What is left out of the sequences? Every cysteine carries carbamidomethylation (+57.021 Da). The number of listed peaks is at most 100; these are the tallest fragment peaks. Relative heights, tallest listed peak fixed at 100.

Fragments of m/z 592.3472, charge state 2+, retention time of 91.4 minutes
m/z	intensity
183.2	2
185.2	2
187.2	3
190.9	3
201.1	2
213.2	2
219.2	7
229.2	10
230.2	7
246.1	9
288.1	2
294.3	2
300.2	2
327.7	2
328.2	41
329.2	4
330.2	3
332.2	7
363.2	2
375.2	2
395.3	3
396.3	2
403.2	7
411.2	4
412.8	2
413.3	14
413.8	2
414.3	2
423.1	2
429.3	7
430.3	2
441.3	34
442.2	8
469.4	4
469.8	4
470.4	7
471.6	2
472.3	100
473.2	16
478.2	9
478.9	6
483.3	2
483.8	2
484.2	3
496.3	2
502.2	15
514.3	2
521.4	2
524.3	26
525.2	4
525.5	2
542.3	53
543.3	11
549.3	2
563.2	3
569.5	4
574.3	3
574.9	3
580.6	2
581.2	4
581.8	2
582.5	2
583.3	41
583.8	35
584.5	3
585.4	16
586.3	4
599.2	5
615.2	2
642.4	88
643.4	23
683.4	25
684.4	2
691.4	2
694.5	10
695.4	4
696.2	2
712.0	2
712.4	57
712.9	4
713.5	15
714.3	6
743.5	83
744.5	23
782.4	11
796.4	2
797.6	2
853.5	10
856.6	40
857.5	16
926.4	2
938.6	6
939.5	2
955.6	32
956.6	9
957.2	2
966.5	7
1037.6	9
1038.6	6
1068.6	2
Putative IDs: {"LDVLTGLPEVK": 0.99}
Modifications: none
Monoisotopic mass: 1182.6860 Da
Intensity explained: 73%
Backbone bonds with an ion: 9 of 10
Protein match: Adenylosuccinate synthetase (AB1Y20_022630, A0AB34JHJ6)
Position in protein: 390-400
Taxon: Prymnesium parvum
Marked peaks: y4 = 472.3 | y6 = 642.4 | y7 = 743.5 | b7 = 712.4 | b5 = 542.3 | precursor-18^2+ = 583.3 | b3 = 328.2 | y8 = 856.6 | b4 = 441.3 | y9 = 955.6 | b5-18 = 524.3 | y7 M+1 = 744.5 | y6 M+1 = 643.4 | y4 M+1 = 473.2 | y8 M+1 = 857.5 | y5 = 585.4 | a4 = 413.3 | b5 M+1 = 543.3 | b7-18 = 694.5 | b2 = 229.2 | b10 = 1037.6 | y9^2+ = 478.2 | y2 = 246.1 | y9 M+1 = 956.6 | b4 M+1 = 442.2 | b10 M+1 = 1038.6 | b6 = 599.2 | y5 M+1 = 586.3 | b7-18 M+1 = 695.4 | b5-18 M+1 = 525.2 | b6-18 = 581.2 | a3 = 300.2 | a2 = 201.1 | y3 = 375.2

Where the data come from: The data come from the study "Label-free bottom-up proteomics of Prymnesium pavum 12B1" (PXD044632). Species of origin: Prymnesium parvum. The sample: strain: 12B1; material: lyophilized cell pellet; extract: tryptic peptides (urea/SDS lysate). Protein digestion was performed with trypsin. Instrument and fragmentation method: Orbitrap Fusion, CID. Fragment tolerance: 0.5 m/z.